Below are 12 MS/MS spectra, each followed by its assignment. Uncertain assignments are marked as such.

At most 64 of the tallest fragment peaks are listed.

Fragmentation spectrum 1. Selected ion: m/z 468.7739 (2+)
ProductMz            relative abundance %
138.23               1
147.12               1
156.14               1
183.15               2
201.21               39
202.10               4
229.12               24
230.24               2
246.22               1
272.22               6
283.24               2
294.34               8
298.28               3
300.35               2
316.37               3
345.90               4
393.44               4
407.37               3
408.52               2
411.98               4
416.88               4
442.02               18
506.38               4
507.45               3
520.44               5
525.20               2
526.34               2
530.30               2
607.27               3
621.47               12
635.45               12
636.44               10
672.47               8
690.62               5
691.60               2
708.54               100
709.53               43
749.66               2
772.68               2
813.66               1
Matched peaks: 294.34 -> y2+ +FK | 407.37 -> y3+ +I | 520.44 -> y4+ +L | 621.47 -> y5+ +T | 708.54 -> y6+ +S | 229.12 -> b2+ +DL | 316.37 -> b3+ +S | 530.30 -> b5+ +TL | 690.62 -> y6-H2O+ | 298.28 -> b3-H2O+ | 201.21 -> a2+ | 691.60 -> y6-H2O+ 13C | 709.53 -> y6+ 13C
Best candidate: DLSTLIFK (0.99)
Taxon: Mus musculus
Neutral mass: 935.533 Da

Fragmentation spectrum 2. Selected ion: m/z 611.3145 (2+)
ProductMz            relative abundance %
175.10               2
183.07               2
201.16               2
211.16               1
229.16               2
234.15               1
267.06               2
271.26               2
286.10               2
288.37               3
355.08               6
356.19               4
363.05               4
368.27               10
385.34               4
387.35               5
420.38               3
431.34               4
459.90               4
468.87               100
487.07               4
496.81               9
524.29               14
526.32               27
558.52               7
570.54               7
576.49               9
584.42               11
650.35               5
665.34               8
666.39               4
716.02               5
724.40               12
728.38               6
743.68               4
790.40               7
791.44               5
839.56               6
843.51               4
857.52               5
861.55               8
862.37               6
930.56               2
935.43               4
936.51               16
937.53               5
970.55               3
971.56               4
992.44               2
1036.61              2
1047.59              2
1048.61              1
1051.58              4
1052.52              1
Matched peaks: 175.10 -> y1+ +R | 288.37 -> y2+ +I | 387.35 -> y3+ +V | 524.29 -> y4+ +H | 724.40 -> y6+ +EA | 839.56 -> y7+ +D | 420.38 -> y7++ | 936.51 -> y8+ +P | 468.87 -> y8++ | 1051.58 -> y9+ +D | 526.32 -> y9++ | 1047.59 -> b10+ | 355.08 -> a4+ | 937.53 -> y8+ 13C | 1048.61 -> b10+ 13C | 1052.52 -> y9+ 13C
Best candidate: GLDPDEAHVIR (0.99)
Taxon: Mus musculus
Neutral mass: 1220.614 Da

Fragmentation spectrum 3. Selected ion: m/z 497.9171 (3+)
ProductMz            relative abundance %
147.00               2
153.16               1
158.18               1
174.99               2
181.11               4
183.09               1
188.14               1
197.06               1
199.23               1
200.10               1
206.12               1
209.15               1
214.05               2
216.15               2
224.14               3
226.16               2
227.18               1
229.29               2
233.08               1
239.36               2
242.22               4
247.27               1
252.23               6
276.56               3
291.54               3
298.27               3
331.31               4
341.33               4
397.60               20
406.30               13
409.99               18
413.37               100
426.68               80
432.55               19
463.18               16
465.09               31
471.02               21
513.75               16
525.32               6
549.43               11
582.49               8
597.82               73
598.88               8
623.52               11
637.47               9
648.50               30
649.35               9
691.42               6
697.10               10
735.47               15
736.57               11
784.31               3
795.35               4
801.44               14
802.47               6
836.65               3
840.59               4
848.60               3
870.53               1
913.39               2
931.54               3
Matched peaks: 801.44 -> y7+ | 513.75 -> y9++ +PQ | 549.43 -> y10++ +A | 597.82 -> y11++ +P | 648.50 -> y12++ +T | 432.55 -> y12+++ | 697.10 -> y13++ +P | 298.27 -> b3+ +VPT | 691.42 -> b7+ | 784.31 -> y7-NH3+ | 426.68 -> y12-H2O+++ | 802.47 -> y7+ 13C
Best candidate: VPTPAPQPASM[+15.9949]SHR (0.99)
Taxon: Mus musculus
Neutral mass: 1490.729 Da

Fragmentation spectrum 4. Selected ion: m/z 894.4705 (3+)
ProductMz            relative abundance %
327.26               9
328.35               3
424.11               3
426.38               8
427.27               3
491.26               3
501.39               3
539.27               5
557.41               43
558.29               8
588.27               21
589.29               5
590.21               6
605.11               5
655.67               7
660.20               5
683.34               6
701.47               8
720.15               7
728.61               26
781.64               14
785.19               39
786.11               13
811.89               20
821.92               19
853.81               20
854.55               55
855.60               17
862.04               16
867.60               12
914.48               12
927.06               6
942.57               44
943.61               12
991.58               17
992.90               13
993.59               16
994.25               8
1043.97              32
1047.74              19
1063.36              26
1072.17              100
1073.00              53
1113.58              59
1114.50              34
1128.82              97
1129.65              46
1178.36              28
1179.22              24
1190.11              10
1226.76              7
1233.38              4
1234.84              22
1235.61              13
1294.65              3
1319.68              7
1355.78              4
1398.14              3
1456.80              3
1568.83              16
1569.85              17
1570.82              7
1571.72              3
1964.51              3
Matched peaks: 491.26 -> y4+ | 588.27 -> y5+ +P | 701.47 -> y6+ +L | 1113.58 -> y10+ | 557.41 -> y10++ | 1226.76 -> y11+ +L | 992.90 -> y18++ | 1043.97 -> y19++ +T | 1072.17 -> y20++ +G | 1128.82 -> y21++ +I | 1178.36 -> y22++ +V | 1234.84 -> y23++ +L | 327.26 -> b3+ +NVL | 426.38 -> b4+ +V | 539.27 -> b5+ +I | 728.61 -> b14++ | 1568.83 -> b15+ +L | 785.19 -> b15++ | 1047.74 -> b20++ | 683.34 -> y6-H2O+ | 1355.78 -> y12-H2O+ | 942.57 -> b10+ or y17++ | 1063.36 -> y20-H2O++ or y20-NH3++ | 427.27 -> b4+ 13C | 589.29 -> y5+ 13C | 1114.50 -> y10+ 13C | 1569.85 -> b15+ 13C
Best candidate: NVLVIGTTGSQTHFLPEGELPLC[+57.0215]AK (0.99)
Taxon: Mus musculus
Neutral mass: 2680.390 Da

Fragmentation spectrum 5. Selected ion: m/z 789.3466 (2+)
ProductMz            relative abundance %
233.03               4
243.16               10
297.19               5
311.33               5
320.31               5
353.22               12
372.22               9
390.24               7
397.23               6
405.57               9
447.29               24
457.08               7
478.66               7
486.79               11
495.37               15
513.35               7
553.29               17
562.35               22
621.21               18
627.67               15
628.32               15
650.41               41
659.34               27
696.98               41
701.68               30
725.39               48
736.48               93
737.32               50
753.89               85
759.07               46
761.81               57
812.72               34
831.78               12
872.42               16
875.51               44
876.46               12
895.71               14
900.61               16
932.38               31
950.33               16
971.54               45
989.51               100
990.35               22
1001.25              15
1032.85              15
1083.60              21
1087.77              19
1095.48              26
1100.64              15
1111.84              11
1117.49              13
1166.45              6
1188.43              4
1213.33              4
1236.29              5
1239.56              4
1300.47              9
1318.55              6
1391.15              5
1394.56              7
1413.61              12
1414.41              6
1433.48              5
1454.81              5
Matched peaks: 447.29 -> y4+ | 562.35 -> y5+ +D | 875.51 -> y8+ +PSE | 932.38 -> y9+ +G | 989.51 -> y10+ +G | 495.37 -> y10++ | 1117.49 -> y11+ +Q | 659.34 -> y13++ +EA | 390.24 -> b3+ +EME | 650.41 -> y13-H2O++ | 243.16 -> b2-H2O+ | 372.22 -> b3-H2O+ | 628.32 -> b6-H2O+ | 1413.61 -> b14-H2O+ | 233.03 -> a2+ | 876.46 -> y8+ 13C | 990.35 -> y10+ 13C
Best candidate: EMEAQGGPSEDRGSK (0.99)
Taxon: Mus musculus
Neutral mass: 1576.679 Da

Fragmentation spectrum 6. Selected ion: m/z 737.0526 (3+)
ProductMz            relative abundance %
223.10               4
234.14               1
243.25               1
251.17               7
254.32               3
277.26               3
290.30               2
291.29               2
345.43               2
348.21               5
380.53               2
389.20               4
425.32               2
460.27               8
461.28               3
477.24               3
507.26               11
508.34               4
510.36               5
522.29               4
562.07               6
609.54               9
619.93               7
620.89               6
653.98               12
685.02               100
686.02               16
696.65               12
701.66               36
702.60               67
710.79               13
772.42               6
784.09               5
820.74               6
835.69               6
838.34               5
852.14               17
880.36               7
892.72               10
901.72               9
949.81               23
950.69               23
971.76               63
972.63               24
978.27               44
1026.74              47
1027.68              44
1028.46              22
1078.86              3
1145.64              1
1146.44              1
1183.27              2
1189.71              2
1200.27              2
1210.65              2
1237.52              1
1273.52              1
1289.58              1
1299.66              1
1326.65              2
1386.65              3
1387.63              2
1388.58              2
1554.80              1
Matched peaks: 507.26 -> y5+ | 254.32 -> y5++ | 838.34 -> y8+ +TTE | 702.60 -> y14++ | 251.17 -> b2+ +HL | 522.29 -> b5+ +GTL | 852.14 -> b16++ | 389.20 -> y4-NH3+ | 1386.65 -> y14-NH3+ | 290.30 -> b3-H2O+ | 223.10 -> a2+ | 609.54 -> b11++ or y12-H2O++ | 653.98 -> y13++ or y19+++ | 508.34 -> y5+ 13C | 1387.63 -> y14-NH3+ 13C
Best candidate: HLGTLQRPASRPGTTETSSGR (0.90)
Taxon: Mus musculus
Neutral mass: 2208.136 Da

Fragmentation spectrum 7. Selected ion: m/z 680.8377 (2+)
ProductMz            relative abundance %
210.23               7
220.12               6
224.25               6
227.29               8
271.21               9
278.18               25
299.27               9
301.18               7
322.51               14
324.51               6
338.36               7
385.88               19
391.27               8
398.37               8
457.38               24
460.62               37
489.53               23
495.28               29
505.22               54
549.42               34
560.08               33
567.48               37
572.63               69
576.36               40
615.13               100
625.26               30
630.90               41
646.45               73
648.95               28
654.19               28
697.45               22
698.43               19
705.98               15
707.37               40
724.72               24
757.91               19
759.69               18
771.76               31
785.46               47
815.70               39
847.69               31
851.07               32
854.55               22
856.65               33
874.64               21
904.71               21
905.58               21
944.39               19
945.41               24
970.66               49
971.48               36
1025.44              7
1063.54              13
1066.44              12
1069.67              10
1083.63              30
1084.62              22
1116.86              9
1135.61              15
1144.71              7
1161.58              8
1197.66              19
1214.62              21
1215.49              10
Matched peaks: 278.18 -> y2+ +MQ | 391.27 -> y3+ +I | 505.22 -> y4+ +N | 576.36 -> y5+ +A | 1161.58 -> y10+ | 271.21 -> b3+ +AQA | 457.38 -> b4+ +W | 785.46 -> b7+ +SQI | 970.66 -> b9+ +AN | 1083.63 -> b10+ +I | 1214.62 -> b11+ +M | 1144.71 -> y10-NH3+ | 1197.66 -> b11-NH3+ | 971.48 -> b9+ 13C | 1084.62 -> b10+ 13C | 1215.49 -> b11+ 13C
Best candidate: AQAWSQIANIMQ (0.99)
Taxon: Mus musculus
Neutral mass: 1359.661 Da

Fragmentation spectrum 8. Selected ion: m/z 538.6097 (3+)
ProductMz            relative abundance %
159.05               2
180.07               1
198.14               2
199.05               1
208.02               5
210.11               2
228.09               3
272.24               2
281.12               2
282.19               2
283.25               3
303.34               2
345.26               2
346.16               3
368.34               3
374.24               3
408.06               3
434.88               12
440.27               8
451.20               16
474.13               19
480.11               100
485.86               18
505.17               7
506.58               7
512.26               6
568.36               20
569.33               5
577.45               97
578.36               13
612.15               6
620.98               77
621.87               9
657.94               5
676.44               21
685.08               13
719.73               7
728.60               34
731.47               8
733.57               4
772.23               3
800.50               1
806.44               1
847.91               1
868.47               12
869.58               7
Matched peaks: 368.34 -> y6++ | 577.45 -> y10++ | 620.98 -> y11++ +S | 685.08 -> y12++ +Q | 728.60 -> y13++ +S | 772.23 -> y14++ +S | 374.24 -> b4+ | 440.27 -> b9++ | 568.36 -> y10-H2O++ | 228.09 -> b3-H2O+ | 346.16 -> a4+
Best candidate: ASSQSPSPHVQHVPR (0.99)
Taxon: Mus musculus
Neutral mass: 1612.807 Da

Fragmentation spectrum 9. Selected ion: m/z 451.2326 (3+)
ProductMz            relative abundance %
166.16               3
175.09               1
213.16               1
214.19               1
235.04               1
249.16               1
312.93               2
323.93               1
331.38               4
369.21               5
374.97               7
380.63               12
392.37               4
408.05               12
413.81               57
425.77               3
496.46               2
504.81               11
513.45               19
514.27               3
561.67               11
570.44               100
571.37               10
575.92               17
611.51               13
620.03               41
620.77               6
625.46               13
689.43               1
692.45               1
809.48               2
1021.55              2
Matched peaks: 331.38 -> y2+ +RR | 166.16 -> y2++ | 392.37 -> y6++ | 513.45 -> y8++ +QN | 570.44 -> y9++ +N | 380.63 -> y9+++ | 620.03 -> y10++ +V | 413.81 -> y10+++ | 213.16 -> b2+ +[+42.0106]-AV | 1021.55 -> b9+ | 408.05 -> y10-H2O+++ or y10-NH3+++ | 561.67 -> y9-H2O++ or y9-NH3++
Best candidate: [+42.0106]-AVNQNHTVDRR (0.99)
Taxon: Mus musculus
Neutral mass: 1350.676 Da

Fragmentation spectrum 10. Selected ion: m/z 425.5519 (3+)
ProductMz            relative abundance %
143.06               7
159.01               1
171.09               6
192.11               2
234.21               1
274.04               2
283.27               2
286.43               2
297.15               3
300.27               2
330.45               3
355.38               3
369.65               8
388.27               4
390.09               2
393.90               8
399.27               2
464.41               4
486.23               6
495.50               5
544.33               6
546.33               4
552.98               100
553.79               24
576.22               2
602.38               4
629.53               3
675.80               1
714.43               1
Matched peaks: 576.22 -> y5+ | 495.50 -> y9++ | 552.98 -> y10++ +D | 602.38 -> y11++ +V | 171.09 -> b2+ +AV | 297.15 -> y3-H2O+ | 486.23 -> y9-H2O++ | 143.06 -> a2+
Best candidate: AVDEGKVNM[+15.9949]APK (0.90)
Taxon: Mus musculus
Neutral mass: 1273.634 Da

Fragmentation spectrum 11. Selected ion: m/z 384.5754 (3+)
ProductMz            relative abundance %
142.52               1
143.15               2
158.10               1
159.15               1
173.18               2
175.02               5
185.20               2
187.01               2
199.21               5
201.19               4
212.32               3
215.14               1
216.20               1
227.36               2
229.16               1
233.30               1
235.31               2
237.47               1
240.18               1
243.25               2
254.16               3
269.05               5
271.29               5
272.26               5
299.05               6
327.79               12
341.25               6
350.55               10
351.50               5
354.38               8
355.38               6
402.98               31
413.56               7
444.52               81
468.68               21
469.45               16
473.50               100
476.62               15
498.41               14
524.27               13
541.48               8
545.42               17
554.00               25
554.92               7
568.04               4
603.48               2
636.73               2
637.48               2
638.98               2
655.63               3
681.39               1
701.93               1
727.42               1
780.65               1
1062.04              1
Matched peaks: 175.02 -> y1+ +R | 541.48 -> y5+ | 327.79 -> y6++ +I | 354.38 -> y3-NH3+ | 524.27 -> y5-NH3+ | 498.41 -> b4+ or y9++
Best candidate: RGQRIAVPVR (0.60); else another sequence or form (0.40)
Neutral mass: 1150.704 Da

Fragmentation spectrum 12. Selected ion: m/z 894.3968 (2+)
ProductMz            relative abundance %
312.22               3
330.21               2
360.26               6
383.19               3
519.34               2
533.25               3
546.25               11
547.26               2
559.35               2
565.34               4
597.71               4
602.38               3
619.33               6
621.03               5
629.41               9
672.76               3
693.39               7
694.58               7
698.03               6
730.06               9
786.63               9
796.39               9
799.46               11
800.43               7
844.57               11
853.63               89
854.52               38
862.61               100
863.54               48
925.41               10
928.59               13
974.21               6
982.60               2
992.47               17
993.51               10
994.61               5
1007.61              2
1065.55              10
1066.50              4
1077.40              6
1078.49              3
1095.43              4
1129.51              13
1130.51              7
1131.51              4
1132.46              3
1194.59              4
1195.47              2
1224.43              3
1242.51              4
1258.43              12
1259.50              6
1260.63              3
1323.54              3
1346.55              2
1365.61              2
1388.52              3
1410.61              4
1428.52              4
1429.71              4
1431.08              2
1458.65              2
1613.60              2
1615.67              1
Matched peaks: 360.26 -> y3+ +GQR | 546.25 -> y5+ +GE | 693.39 -> y6+ +M[+15.9949] | 992.47 -> y9+ +EGL | 1129.51 -> y10+ +H | 565.34 -> y10++ | 1258.43 -> y11+ +E | 1458.65 -> y13+ +AE | 730.06 -> y13++ | 786.63 -> y14++ +L | 330.21 -> b3+ +ESL | 796.39 -> b7+ | 925.41 -> b8+ +E | 1095.43 -> b10+ +GL | 1242.51 -> b11+ +M[+15.9949] | 1428.52 -> b13+ +GE | 1613.60 -> b15+ +GQ | 312.22 -> b3-H2O+ | 383.19 -> b4-H2O+ | 1410.61 -> b13-H2O+ | 547.26 -> y5+ 13C | 993.51 -> y9+ 13C | 1130.51 -> y10+ 13C | 1259.50 -> y11+ 13C | 1429.71 -> b13+ 13C
Best candidate: ESLAEEHEGLM[+15.9949]GEGQR (0.99)
Taxon: Mus musculus
Neutral mass: 1786.779 Da

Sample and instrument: Sampled organism(s): Mus musculus. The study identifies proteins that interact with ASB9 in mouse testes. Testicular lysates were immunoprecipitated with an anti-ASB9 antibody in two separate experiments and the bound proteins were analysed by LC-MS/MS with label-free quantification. Proteins were cut into peptides with trypsin. Mass spectrometer used: LTQ Orbitrap Velos. Low-resolution MS/MS; allow 0.5 m/z on fragment masses.